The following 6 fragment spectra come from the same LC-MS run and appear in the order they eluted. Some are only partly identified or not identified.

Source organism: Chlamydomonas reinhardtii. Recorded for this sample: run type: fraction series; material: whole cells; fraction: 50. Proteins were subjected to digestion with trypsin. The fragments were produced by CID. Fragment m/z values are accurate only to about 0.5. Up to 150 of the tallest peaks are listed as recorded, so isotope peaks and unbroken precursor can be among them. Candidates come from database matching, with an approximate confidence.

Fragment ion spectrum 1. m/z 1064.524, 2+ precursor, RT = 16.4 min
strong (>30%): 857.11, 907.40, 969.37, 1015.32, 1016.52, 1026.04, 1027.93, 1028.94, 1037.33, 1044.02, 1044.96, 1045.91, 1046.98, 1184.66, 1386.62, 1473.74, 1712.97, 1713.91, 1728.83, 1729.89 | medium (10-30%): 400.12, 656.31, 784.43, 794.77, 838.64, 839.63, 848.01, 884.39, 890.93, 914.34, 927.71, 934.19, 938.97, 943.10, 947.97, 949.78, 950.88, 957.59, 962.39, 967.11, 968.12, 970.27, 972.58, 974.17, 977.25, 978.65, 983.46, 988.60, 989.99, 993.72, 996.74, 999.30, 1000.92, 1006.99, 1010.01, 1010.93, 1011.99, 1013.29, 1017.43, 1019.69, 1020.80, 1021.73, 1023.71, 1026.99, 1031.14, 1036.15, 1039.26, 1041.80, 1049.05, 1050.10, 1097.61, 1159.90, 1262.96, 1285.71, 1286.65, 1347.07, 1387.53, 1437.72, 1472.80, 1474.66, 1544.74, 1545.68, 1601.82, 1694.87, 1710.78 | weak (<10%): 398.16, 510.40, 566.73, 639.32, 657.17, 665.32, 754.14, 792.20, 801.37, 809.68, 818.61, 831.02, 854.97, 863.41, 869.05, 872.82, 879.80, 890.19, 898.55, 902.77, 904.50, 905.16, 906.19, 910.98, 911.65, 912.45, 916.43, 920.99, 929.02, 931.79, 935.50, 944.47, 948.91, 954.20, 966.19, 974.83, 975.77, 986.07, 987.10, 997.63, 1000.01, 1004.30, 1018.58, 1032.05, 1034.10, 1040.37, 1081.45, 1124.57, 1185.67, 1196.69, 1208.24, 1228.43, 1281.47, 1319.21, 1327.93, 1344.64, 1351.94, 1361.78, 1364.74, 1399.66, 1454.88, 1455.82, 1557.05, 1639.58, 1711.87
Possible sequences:
1. TAAATPAASTTSQGQQQQPQR, confident
Share of listed intensity explained: 31% | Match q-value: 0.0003 | Protein match: Proteasome inhibitor PI31 subunit (CHLRE_07g331000v5, A0A2K3DJV5) | Organism: Chlamydomonas reinhardtii | Precursor neutral mass: 2127.033 Da | Residues whose order the peaks leave open: T1-A2, P6-A7, G14-Q15, P19-R21
Fragment annotation:
y16	1712.97
y16++	857.11
y8	969.37
b18	1728.83
y17++	907.40
y13	1473.74
b18 iso1	1729.89
y12	1386.62
y10	1184.66
y16 iso1	1713.91
y3	400.12
y8 iso1	970.27
y13 iso1	1474.66
y19++	978.65
y5	656.31
y6	784.43
y14	1544.74
y9	1097.61
y14 iso1	1545.68
b18-H2O	1710.78
y18++	943.10
b16	1472.80
y11	1285.71
y12 iso1	1387.53
y16-H2O	1694.87
b18-H2O iso1	1711.87
y10 iso1	1185.67
y5 iso1	657.17
y5-NH3	639.32
b15	1344.64
a11	916.43
b5-H2O	398.16
b11	944.47

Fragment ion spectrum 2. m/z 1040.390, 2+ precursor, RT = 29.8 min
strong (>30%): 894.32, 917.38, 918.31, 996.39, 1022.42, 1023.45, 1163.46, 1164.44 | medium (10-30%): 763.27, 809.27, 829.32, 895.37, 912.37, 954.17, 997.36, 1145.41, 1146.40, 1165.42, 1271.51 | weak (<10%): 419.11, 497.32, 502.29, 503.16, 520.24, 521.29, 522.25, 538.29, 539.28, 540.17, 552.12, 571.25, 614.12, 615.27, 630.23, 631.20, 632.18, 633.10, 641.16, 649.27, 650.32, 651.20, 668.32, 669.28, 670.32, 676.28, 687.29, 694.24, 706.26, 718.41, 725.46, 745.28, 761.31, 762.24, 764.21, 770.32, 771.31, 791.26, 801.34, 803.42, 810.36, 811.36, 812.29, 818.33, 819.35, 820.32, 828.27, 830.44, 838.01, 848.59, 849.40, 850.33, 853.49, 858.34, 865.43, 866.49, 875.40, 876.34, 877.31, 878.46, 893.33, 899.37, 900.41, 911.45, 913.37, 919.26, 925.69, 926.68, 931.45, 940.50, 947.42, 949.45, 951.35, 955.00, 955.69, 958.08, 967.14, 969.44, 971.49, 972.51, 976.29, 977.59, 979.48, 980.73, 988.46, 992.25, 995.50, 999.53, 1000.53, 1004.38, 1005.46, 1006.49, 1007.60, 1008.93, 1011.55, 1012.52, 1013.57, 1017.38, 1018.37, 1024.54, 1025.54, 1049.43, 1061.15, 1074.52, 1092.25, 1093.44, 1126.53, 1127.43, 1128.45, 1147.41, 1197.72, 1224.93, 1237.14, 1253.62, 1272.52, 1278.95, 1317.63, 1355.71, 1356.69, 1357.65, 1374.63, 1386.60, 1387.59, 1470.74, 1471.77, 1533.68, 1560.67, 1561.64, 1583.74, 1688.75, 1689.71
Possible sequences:
1. MASEGAM[+15.9949]DPEGAPGGGEGADEE, possible
2. M[+15.9949]ASEGAMDPEGAPGGGEGADEE, unlikely
The site of the modification is ambiguous.
Protein match: Uncharacterized protein (CHLRE_12g527850v5, A8J5C3) | Organism: Chlamydomonas reinhardtii | Precursor neutral mass: 2078.765 Da
Fragment annotation, assuming the first:
y10	917.38
b12	1163.46
b12 iso1	1164.44
y10 iso1	918.31
b12-H2O	1145.41
y8	763.27
b8	809.27
y14	1271.51
b12-H2O iso1	1146.40
y14 iso1	1272.52
y8-H2O	745.28
y10-H2O	899.37
y11	988.46
y15	1386.60
b8 iso1	810.36
y5	520.24
b17	1560.67
b17 iso1	1561.64
b10-H2O	1017.38
b19	1688.75
y8 iso1	764.21
y15 iso1	1387.59
y6	649.27
b7-H2O	676.28
b10-H2O iso1	1018.37
b7	694.24
b8-H2O	791.26
b4	419.11
b19 iso1	1689.71
y9	820.32
y10-H2O iso1	900.41
b15	1374.63
y7	706.26
y5 iso1	521.29

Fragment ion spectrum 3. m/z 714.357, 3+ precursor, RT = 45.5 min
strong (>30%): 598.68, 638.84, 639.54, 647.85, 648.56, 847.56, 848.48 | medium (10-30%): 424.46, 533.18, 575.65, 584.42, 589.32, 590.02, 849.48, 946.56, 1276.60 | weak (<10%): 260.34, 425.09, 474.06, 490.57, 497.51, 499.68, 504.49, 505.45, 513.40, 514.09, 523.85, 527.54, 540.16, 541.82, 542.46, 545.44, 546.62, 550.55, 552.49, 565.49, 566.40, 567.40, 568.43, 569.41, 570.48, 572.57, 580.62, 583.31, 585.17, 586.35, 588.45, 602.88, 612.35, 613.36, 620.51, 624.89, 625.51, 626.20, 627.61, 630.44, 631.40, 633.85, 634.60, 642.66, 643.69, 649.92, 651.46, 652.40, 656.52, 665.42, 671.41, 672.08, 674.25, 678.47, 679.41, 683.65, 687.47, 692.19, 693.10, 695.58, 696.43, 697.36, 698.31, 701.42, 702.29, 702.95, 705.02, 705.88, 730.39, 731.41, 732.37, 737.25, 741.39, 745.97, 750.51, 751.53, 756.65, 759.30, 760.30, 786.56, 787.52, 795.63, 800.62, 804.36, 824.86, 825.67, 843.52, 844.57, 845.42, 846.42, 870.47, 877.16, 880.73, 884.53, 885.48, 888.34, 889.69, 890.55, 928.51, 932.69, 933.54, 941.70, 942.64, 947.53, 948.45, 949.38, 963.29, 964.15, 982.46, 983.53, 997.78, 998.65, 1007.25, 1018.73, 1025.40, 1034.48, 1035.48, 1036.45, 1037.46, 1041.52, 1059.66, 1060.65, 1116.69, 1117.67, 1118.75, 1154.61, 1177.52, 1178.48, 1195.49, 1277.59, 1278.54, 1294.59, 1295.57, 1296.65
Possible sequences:
1. ESFEHEEHGLVPVVYELK, confident
Share of listed intensity explained: 46% | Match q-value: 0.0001 | Protein match: Uncharacterized protein (CHLRE_10g421300v5, A0A2K3D970) | Organism: Chlamydomonas reinhardtii | Precursor neutral mass: 2140.049 Da | Residues whose order the peaks leave open: E1-E6, E7-H8, V14-E16, L17-K18
Fragment annotation:
y7	847.56
y7 iso1	848.48
b10++	598.68
b11-H2O++	638.84
b11++	647.85
b9-H2O++ or b9-NH3++	533.18
b10-H2O++	589.32
y7++	424.46
y8	946.56
b11-H2O	1276.60
b16-H2O++	932.69
b11	1294.59
y8 iso1	947.53
y5	651.46
b11-H2O iso1	1277.59
y10	1116.69
b11 iso1	1295.57
y6	750.51
y10 iso1	1117.67
y2	260.34
y5 iso1	652.40
b6	759.30
y9	1059.66
b10	1195.49
y6 iso1	751.53
y9 iso1	1060.65
b6 iso1	760.30

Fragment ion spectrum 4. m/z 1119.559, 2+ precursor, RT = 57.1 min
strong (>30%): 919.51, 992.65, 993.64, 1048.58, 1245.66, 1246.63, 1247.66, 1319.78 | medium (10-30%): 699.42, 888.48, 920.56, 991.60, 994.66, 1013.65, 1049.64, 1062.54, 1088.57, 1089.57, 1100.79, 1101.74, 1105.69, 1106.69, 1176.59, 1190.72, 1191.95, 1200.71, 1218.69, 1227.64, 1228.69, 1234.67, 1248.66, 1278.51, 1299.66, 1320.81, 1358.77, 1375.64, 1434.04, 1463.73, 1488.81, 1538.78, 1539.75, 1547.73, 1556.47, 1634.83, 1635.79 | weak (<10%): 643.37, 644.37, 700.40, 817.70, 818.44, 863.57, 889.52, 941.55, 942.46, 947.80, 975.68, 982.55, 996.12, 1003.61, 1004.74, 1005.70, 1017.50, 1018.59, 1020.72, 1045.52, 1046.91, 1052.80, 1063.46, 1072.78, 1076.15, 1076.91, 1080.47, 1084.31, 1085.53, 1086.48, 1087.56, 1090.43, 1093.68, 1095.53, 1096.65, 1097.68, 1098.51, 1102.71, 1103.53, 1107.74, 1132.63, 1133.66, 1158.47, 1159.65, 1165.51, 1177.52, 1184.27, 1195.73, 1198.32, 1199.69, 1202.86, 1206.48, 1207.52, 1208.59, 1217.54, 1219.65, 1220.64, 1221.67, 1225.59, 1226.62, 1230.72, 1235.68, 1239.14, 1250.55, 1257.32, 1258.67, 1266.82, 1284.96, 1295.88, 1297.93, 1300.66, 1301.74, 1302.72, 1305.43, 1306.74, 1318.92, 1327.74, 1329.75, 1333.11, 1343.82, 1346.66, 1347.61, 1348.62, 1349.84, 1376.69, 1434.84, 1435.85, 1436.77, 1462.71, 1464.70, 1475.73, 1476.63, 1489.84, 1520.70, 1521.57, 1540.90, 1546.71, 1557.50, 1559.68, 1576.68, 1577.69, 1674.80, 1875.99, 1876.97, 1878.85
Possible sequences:
1. IVFGDFALQAQEPC[+57.0215]WITSR, probable
Share of listed intensity explained: 27% | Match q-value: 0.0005 | Protein match: Large ribosomal subunit protein uL16c (rpl16, P05726) | Organism: Chlamydomonas reinhardtii | Precursor neutral mass: 2237.103 Da | Residues whose order the peaks leave open: I1-V2, G4-A7, P13-I16, T17-R19
Fragment annotation:
y7	919.51
y10	1247.66
b12	1319.78
y8	1048.58
y9	1176.59
y11	1375.64
b12 iso1	1320.81
b10	1062.54
y7 iso1	920.56
b11	1190.72
b9	991.60
y10 iso1	1248.66
y12	1488.81
y8 iso1	1049.64
y17++	1013.65
y9 iso1	1177.52
y11 iso1	1376.69
b16	1875.99
b8	863.57
b12-H2O	1301.74
b10-NH3	1045.52
b16 iso1	1876.97
y10-NH3	1230.72
y12 iso1	1489.84
b10 iso1	1063.46
y16	1878.85

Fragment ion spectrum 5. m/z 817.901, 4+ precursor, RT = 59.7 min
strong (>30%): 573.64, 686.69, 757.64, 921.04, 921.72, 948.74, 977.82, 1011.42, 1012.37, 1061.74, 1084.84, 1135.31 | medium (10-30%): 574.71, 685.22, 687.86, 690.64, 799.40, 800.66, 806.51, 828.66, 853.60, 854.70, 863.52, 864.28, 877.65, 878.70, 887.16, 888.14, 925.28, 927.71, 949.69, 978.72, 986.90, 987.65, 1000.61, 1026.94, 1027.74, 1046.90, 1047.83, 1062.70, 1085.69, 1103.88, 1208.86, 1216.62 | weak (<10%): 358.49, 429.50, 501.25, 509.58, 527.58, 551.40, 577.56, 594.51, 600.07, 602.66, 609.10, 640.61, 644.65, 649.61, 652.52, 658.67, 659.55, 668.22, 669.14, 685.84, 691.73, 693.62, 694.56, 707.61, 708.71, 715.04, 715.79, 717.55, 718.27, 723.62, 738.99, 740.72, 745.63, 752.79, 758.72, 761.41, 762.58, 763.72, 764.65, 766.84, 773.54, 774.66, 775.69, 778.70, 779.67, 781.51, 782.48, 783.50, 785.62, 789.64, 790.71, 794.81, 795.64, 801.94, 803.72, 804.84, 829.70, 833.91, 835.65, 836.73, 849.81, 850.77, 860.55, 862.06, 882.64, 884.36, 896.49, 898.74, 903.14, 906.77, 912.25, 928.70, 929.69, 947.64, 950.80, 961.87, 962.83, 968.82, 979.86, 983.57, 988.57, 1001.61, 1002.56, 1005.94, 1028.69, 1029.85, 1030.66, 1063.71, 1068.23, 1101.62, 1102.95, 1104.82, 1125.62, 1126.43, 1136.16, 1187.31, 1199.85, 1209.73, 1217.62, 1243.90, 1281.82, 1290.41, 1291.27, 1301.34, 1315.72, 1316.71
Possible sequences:
1. KGYEVIYFTDVLDEYVMGHLLDYDDKK, confident
Share of listed intensity explained: 25% | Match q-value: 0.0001 | Protein match: Heat shock protein 90B (HSP90B, A0A220IUF1) | Organism: Chlamydomonas reinhardtii | Precursor neutral mass: 3267.575 Da | Residues whose order the peaks leave open: K1-V5, E14-L20, D22-K27
Fragment annotation:
y16++	977.82
y15++	921.04
y18++	1084.84
y19++	1135.31
b6	690.64
b7	853.60
b10	1216.62
b8	1000.61
y20++	1208.86
y20+++	806.51
y14++	863.52
b10 iso1	1217.62
b11	1315.72
b11++	658.67
y11++ or y5	668.22
b8 iso1	1001.61
b6 iso1	691.73
b5	577.56
y6	783.50
y7	896.49
b9	1101.62

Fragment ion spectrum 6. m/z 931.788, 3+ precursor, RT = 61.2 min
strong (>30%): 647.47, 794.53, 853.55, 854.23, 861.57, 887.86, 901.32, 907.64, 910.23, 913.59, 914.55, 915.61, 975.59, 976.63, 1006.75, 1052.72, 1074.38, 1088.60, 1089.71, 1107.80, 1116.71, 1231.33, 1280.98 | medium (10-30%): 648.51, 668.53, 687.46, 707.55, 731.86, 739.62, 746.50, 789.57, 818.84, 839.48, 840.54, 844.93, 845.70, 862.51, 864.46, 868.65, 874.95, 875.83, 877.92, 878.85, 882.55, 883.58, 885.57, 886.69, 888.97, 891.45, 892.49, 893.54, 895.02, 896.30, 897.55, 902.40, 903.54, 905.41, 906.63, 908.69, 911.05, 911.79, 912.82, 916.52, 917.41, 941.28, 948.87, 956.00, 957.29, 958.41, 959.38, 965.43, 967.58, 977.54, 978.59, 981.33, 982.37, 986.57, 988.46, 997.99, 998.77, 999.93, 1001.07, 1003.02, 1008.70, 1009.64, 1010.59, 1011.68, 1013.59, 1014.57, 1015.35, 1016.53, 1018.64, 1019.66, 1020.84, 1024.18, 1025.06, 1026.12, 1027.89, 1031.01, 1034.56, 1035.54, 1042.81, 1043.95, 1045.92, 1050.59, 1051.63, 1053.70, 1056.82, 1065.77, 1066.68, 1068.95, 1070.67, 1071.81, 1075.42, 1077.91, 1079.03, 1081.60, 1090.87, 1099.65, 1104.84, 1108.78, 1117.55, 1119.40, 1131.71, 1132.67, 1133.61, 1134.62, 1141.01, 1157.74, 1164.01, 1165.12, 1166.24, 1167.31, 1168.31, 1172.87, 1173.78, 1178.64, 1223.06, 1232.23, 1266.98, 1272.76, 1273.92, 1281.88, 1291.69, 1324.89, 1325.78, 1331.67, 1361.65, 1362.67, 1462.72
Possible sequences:
1. DFADIQSEIDKVTNEINDVDAQVSK, confident
Share of listed intensity explained: 23% | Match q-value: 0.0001 | Protein match: Uncharacterized protein (CHLRE_10g435200v5, A8IGN3) | Organism: Chlamydomonas reinhardtii | Precursor neutral mass: 2792.342 Da | Residues whose order the peaks leave open: D1-I5, S7-E8, K11-T13, N14-E15, Q22-V23, S24-K25
Fragment annotation:
y9	975.59
y19++	1052.72
y9 iso1	976.63
b23++	1280.98
b16++	910.23
y10	1088.60
b19++	1074.38
b15++	853.55
y6	647.47
y20++	1116.71
y8	861.57
y10 iso1	1089.71
y7	746.50
b9	1019.66
b21++	1167.31
b8	906.63
b10	1134.62
y8 iso1	862.51
b13	1462.72
b20++	1131.71
y12	1331.67
b9 iso1	1020.84
y6 iso1	648.51